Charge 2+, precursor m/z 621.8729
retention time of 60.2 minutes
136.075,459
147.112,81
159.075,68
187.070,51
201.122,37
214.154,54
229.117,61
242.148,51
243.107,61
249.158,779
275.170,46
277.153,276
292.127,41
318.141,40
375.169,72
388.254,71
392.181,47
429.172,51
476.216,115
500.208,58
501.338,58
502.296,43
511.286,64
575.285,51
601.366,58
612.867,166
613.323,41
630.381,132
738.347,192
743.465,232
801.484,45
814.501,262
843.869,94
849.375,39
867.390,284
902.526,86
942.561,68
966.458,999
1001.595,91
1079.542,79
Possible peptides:
* QLVTTVVGQLGK, probability 90%
Modifications: none | Intensity explained: 12% | Bonds covered: 6 of 11 | Measured neutral mass: 1241.731 Da | Cleavage: one end was not made by the enzyme
Ions assigned: {"147.112": "y1", "502.296": "y5", "601.366": "y6", "801.484": "y8", "902.526": "y9", "1001.595": "y10", "242.148": "b2", "214.154": "a2", "612.867": "prec-H2O++"}

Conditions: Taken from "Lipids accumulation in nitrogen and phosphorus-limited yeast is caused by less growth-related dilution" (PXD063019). The study's record names Yarrowia lipolytica and Rhodotorula toruloides. The sample: strain: IFO0880; material: cells; method: label-free data-dependent acquisition, Orbitrap Fusion Lumos. Protein cleavage by trypsin. Peptides were fragmented with HCD.